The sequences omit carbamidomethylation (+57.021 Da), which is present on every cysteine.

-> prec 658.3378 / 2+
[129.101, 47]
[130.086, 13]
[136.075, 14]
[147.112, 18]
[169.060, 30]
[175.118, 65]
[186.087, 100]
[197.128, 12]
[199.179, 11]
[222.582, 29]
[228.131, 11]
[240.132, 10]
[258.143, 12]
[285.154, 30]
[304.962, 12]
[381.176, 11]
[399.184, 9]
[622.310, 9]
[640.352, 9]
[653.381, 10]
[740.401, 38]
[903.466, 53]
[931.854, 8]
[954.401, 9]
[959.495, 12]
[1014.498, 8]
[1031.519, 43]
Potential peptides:
1. ANVQYSHVLER, probability 0.99
Modifications: none
Elemental formula: C57H90N18O18
Bonds covered: 5 of 10
Fragment matches: 175.118 y1+, 740.401 y6+, 903.466 y7+, 1031.519 y8+, 186.087 b2+, 285.154 b3+, 1014.498 y8-NH3+, 169.060 b2-NH3+, 228.131 int(VQ), 136.075 immonium Y

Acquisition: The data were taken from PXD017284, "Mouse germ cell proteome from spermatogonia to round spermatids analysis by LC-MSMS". The sample comes from Mus musculus. Experimental condition: material: male germ cells; fraction: fraction 2. Proteolytic enzyme: trypsin. Instrument: Q Exactive HF (fragmentation by HCD).